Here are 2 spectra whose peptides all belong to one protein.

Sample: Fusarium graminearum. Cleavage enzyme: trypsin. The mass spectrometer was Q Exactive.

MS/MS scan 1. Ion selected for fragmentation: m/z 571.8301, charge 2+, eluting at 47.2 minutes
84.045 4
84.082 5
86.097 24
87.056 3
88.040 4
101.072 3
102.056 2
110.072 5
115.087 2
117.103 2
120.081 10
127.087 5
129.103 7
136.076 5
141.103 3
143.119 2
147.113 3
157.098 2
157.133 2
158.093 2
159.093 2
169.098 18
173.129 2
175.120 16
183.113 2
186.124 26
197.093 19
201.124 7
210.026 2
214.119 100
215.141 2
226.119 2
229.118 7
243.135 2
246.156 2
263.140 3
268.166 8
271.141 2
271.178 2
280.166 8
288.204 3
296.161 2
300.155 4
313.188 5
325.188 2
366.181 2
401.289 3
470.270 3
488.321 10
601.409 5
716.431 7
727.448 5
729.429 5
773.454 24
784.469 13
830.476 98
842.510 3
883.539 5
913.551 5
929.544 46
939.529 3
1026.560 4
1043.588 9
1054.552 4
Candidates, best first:
#1 VNVGGS[Formyl]ISLLR (90%)
Annotated peaks: {"86.097": "immonium L/I", "87.056": "immonium N", "129.103": "internal VG-CO", "157.098": "internal VG", "158.093": "y(1)-NH3", "173.129": "internal IS-CO", "175.120": "y(1)", "183.113": "internal IS-H2O", "186.124": "a(2)", "197.093": "b(2)-NH3", "201.124": "internal IS", "214.119": "b(2)", "229.118": "internal S[Formyl]I", "271.141": "internal NVG", "271.178": "y(2)-NH3", "288.204": "y(2)", "296.161": "b(3)-NH3", "313.188": "b(3)", "401.289": "y(3)", "488.321": "y(4)", "601.409": "y(5)", "716.431": "y(6)", "773.454": "y(7)", "830.476": "y(8)", "929.544": "y(9)", "1026.560": "y(10)-NH3", "1043.588": "y(10)"}

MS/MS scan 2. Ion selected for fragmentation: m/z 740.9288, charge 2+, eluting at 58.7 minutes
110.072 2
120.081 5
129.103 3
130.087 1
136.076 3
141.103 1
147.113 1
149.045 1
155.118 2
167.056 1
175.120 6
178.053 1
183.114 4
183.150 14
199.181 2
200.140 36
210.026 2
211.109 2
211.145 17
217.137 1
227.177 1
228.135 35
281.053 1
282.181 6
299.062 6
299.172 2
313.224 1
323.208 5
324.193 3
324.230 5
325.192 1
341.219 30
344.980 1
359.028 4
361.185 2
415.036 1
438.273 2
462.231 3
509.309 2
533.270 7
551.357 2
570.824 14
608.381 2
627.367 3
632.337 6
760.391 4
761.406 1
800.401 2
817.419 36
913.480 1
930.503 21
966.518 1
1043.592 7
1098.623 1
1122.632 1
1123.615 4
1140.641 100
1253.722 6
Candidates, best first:
#1 NLLPLLGQVATGER (99%)
Annotated peaks: {"175.120": "y(1)", "183.150": "internal LP-CO", "199.181": "internal LL-CO", "200.140": "a(2)", "211.109": "b(2)-NH3", "211.145": "internal LP", "227.177": "internal LL", "228.135": "b(2)", "299.172": "internal LGQ", "313.224": "a(3)", "323.208": "b(3)-H2O", "324.193": "b(3)-NH3", "324.230": "internal LLP", "341.219": "b(3)", "361.185": "y(3)", "438.273": "b(4)", "462.231": "y(4)", "509.309": "internal PLLGQ", "533.270": "y(5)", "551.357": "b(5)", "570.824": "y(11)^2", "608.381": "internal PLLGQV", "627.367": "y(12)^2", "632.337": "y(6)", "760.391": "y(7)", "817.419": "y(8)", "913.480": "y(9)-NH3", "930.503": "y(9)", "1043.592": "y(10)", "1122.632": "y(11)-H2O", "1123.615": "y(11)-NH3", "1140.641": "y(11)", "1253.722": "y(12)"}

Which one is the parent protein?
UDP-glucose 4-epimerase (FUG_LOCUS18752, A0A4E9EA64, Gibberella zeae).

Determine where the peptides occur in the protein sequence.
VNVGGSISLLR (108-118), NLLPLLGQVATGER (222-235).

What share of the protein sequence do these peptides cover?
Coverage = 25/377 residues = 7%.